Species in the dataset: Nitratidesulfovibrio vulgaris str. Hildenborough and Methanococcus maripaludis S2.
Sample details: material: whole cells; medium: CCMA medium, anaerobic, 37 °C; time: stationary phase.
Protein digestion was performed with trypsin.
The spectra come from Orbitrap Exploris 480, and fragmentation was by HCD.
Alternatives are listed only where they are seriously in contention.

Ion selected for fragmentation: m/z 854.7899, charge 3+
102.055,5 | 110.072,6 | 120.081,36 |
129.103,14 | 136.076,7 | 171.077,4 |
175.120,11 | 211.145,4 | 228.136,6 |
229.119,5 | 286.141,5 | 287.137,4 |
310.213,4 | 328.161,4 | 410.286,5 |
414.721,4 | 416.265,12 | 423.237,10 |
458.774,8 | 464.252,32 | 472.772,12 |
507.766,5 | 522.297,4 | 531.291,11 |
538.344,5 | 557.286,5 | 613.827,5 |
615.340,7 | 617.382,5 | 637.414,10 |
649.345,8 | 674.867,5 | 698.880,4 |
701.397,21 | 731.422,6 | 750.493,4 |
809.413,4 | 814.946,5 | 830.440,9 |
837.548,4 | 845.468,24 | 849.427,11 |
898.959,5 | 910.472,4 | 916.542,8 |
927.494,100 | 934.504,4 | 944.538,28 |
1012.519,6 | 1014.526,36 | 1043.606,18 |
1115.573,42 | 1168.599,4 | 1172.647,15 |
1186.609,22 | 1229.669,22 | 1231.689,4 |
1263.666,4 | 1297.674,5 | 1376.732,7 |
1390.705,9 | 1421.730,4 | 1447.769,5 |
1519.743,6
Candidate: LRTFVNNVVEGFATSPEGIDQLR [99%]
Formula: C113H180N32O36; Monoisotopic mass: 2561.3238 Da; Precursor mass error: +9.4 ppm; Share of listed intensity explained: 76%; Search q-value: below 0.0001; Protein's organism: Nitratidesulfovibrio vulgaris; Observed mass: 2561.348 Da; Residues the ladder does not order: L1-V5, G18-I19, Q21-L22
Fragment assignments: 102.06 immonium E, 120.08 immonium F, 175.12 y1, 229.12 internal VE, 286.14 internal VEG, 328.16 internal VNN, 414.72 b7-NH3^2+, 416.27 y3, 423.24 b7^2+, 464.25 y8^2+, 472.77 b8^2+, 507.77 y9^2+, 531.29 y4, 615.34 b11^2+, 617.38 b5, 701.40 y6, 731.42 b6, 830.44 y7, 845.47 b7, 910.47 y8-NH3, 916.54 a8, 927.49 y8, 944.54 b8, 1014.53 y9, 1043.61 b9, 1115.57 y10, 1168.60 y11-H2O, 1172.65 b10, 1186.61 y11, 1229.67 b11, 1376.73 b12, 1390.71 y13, 1447.77 b13, 1519.74 y14
Probable co-eluting peptide: TGQVLEAREEIAVVQVFEGTSELNTSETKVR (4+, m/z 855.70): 287.14 b3, 934.50 y8, 1263.67 y11, 1297.67 b12, 1421.73 y13